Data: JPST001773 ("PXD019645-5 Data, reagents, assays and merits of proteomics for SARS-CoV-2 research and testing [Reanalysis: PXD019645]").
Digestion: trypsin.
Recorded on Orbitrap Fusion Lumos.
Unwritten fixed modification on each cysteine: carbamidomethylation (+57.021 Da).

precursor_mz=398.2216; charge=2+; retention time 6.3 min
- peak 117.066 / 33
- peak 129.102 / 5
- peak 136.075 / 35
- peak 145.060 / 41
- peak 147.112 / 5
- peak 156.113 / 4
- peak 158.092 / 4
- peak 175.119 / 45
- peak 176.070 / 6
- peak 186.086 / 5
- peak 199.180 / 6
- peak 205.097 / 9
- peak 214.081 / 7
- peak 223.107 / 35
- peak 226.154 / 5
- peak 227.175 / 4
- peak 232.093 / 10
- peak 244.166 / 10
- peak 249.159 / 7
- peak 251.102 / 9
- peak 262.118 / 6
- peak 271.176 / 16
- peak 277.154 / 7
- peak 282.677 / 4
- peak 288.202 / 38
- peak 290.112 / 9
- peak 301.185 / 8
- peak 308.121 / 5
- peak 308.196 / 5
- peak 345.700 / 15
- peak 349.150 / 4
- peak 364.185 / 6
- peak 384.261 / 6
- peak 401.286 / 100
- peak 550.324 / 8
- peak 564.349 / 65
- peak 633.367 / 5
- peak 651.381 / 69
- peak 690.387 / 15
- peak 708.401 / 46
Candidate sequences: {"SGSYLIR": "very strong"}
Modified residues: none
Share of listed intensity explained: 89%
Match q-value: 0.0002
Precursor neutral mass: 794.429 Da
Explained peaks:
- peak 117.066 / 33 = a_2
- peak 129.102 / 5 = ?
- peak 136.075 / 35 = Imm-Y
- peak 145.060 / 41 = b_2
- peak 147.112 / 5 = ?
- peak 156.113 / 4 = ?
- peak 158.092 / 4 = y_1-NH3
- peak 175.119 / 45 = y_1
- peak 176.070 / 6 = ?
- peak 186.086 / 5 = ?
- peak 199.180 / 6 = int LI-CO
- peak 205.097 / 9 = ?
- peak 214.081 / 7 = b_3-H2O
- peak 223.107 / 35 = int SY-CO
- peak 226.154 / 5 = ?
- peak 227.175 / 4 = int LI
- peak 232.093 / 10 = b_3
- peak 244.166 / 10 = ?
- peak 249.159 / 7 = int YL-CO
- peak 251.102 / 9 = int SY
- peak 262.118 / 6 = ?
- peak 271.176 / 16 = y_2-NH3
- peak 277.154 / 7 = int YL
- peak 282.677 / 4 = y_4(2+)
- peak 288.202 / 38 = y_2
- peak 290.112 / 9 = int GSY-H2O
- peak 301.185 / 8 = ?
- peak 308.121 / 5 = int GSY
- peak 308.196 / 5 = ?
- peak 345.700 / 15 = y_6-H2O(2+)
- peak 349.150 / 4 = ?
- peak 364.185 / 6 = int SYL
- peak 384.261 / 6 = y_3-NH3
- peak 401.286 / 100 = y_3
- peak 550.324 / 8 = ?
- peak 564.349 / 65 = y_4
- peak 633.367 / 5 = y_5-H2O
- peak 651.381 / 69 = y_5
- peak 690.387 / 15 = y_6-H2O
- peak 708.401 / 46 = y_6